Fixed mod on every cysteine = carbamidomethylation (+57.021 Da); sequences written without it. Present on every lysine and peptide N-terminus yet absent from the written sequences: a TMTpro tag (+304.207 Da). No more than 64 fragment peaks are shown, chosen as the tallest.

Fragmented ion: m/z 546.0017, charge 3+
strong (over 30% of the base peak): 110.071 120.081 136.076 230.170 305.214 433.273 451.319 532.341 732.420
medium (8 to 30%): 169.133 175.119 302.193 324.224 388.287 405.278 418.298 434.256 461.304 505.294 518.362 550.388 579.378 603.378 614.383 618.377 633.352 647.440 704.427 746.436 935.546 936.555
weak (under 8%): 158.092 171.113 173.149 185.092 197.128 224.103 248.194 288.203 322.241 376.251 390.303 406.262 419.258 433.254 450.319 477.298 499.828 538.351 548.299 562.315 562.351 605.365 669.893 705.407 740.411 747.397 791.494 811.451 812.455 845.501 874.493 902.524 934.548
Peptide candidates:
#1 QVAELGSPVK (very high, 99%)
Modified residues: only the fixed ones
Monoisotopic mass: 1634.9853 Da
Share of listed intensity explained: 42%
Bond coverage: 9 of 9
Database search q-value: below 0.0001
From protein: Spondin-1 (SPON1, Q9HCB6)
Protein positions: 258-267
Taxon: Homo sapiens
Observed mass: 1634.983 Da
Labelled peaks:
| m/z | ion |
|---|---|
| 305.214 | whole tag |
| 324.224 | y3^2 |
| 405.278 | a1 |
| 433.273 | b1 |
| 451.319 | y1 |
| 532.341 | b2 |
| 550.388 | y2 |
| 603.378 | b3 |
| 647.440 | y3 |
| 704.427 | a4 |
| 732.420 | b4 |
| 791.494 | y5 |
| 845.501 | b5 |
| 902.524 | b6 |

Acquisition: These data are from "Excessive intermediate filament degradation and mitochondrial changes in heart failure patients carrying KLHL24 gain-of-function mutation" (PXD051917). Taxonomy: Homo sapiens. The peptides come from proteins digested with trypsin. How were the spectra acquired? On Orbitrap Exploris 480, using HCD.